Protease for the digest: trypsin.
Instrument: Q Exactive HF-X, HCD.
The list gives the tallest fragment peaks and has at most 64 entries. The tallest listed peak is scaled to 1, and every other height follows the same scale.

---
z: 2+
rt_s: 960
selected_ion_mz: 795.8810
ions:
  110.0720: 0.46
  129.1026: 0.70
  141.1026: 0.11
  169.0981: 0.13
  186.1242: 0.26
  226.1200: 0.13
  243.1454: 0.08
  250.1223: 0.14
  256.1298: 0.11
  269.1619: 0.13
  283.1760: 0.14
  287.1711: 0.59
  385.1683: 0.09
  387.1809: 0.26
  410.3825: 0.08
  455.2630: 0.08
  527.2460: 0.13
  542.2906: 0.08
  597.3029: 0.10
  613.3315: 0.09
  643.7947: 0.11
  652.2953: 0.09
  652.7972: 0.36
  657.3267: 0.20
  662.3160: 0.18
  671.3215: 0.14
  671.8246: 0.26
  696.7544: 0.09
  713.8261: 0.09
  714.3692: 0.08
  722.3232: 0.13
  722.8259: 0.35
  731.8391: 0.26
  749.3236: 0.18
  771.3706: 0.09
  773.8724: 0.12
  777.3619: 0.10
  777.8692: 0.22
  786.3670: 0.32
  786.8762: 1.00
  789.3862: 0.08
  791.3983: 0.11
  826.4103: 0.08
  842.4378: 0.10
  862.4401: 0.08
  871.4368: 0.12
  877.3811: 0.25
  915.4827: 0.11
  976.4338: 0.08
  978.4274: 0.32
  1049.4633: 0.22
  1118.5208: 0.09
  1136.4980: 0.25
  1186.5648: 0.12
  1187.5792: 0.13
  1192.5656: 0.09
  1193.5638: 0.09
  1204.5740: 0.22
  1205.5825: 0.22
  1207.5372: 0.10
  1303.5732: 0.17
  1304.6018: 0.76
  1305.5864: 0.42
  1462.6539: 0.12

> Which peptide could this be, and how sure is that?
KGTPASATGASTSSHCK, near certain

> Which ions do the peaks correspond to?
786.8762 -> precursor-H2O++, 1304.6018 -> y14, 129.1026 -> y1-H2O, 287.1711 -> b3, 110.0720 -> Imm-H, 652.7972 -> y14++, 722.8259 -> b16++, 978.4274 -> y10, 186.1242 -> b2, 731.8391 -> y16++, 387.1809 -> y3, 877.3811 -> y9, 1136.4980 -> y12, 1205.5825 -> b14 M+1, 1049.4633 -> y11, 1204.5740 -> b14, 662.3160 -> b15-H2O++, 749.3236 -> y7, 250.1223 -> y2, 671.3215 -> b15++, 269.1619 -> b3-H2O, 169.0981 -> b2-NH3, 1186.5648 -> b14-H2O, 1462.6539 -> y16, 256.1298 -> internal GTP, 643.7947 -> y14-H2O++, 842.4378 -> b10, 1207.5372 -> y13, 613.3315 -> b7, 713.8261 -> b16-H2O++, 542.2906 -> b6, 455.2630 -> b5, 714.3692 -> b8